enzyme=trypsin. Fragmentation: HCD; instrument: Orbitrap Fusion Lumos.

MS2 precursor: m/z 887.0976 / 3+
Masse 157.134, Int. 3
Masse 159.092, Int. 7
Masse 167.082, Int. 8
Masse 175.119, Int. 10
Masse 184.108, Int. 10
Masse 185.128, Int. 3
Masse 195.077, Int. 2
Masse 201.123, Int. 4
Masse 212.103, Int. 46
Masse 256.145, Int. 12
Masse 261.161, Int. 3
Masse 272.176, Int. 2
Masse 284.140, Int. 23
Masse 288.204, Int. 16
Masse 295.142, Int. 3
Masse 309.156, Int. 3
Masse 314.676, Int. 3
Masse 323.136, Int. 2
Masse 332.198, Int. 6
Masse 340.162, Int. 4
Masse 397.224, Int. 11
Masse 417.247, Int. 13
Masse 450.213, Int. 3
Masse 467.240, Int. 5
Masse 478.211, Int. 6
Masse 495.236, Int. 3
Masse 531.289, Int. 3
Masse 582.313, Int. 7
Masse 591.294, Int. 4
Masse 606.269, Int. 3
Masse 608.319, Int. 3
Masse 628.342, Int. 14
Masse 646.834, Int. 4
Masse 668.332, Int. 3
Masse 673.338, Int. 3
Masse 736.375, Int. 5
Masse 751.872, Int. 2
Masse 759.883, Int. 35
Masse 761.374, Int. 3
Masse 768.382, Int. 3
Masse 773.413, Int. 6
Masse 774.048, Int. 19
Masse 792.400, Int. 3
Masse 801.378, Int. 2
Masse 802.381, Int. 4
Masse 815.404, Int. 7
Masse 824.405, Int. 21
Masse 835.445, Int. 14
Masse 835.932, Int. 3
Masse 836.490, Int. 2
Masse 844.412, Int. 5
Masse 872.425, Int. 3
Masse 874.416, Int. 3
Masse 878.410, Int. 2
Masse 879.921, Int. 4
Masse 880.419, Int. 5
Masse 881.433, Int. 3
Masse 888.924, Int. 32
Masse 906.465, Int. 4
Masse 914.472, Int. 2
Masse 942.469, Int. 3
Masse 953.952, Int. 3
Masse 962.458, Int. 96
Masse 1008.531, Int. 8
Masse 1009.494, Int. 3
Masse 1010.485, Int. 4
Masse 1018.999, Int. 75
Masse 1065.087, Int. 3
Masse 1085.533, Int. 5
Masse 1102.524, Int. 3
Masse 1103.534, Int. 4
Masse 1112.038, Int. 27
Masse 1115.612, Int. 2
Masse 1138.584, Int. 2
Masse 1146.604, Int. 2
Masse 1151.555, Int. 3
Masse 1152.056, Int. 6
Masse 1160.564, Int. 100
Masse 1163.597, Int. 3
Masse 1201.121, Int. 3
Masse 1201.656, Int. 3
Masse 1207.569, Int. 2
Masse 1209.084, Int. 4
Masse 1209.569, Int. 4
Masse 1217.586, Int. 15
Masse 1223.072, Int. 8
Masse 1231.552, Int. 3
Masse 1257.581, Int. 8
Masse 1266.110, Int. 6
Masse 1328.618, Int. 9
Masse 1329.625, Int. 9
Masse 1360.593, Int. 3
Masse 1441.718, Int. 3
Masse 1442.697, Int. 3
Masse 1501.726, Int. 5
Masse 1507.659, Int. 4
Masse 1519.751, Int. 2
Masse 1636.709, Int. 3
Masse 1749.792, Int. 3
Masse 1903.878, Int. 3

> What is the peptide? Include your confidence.
- GAPNPWLFEEPEETRGLGFDEIR | 0.99

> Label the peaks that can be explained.
159.092  immonium W
175.119  y1
184.108  int. PN-CO
212.103  int. PN
256.145  int. PW-CO
261.161  int. LF
284.140  int. PW
288.204  y2
309.156  int. PNP
323.136  b4-NH3
340.162  b4
397.224  int. PWL
417.247  y3
495.236  int. PNPW
582.313  y10^2
606.269  b6-NH3
608.319  int. PNPWL
646.834  y11^2
673.338  int. PWLFE
736.375  b7
759.883  y13^2
802.381  int. PWLFEE
815.404  y14-H2O^2
824.405  y14^2
844.412  y21^3
879.921  y15-H2O^2
880.419  y15-NH3^2
881.433  precursor-NH3^3
888.924  y15^2
906.465  y8
953.952  b17-NH3^2
962.458  b17^2
1010.485  y17-NH3^2
1018.999  y17^2
1103.534  y18-NH3^2
1112.038  y18^2
1146.604  y10-NH3
1151.555  y19-H2O^2
1152.056  y19-NH3^2
1160.564  y19^2
1209.084  y20-NH3^2
1217.586  y20^2
1266.110  y21^2
1501.726  y13-NH3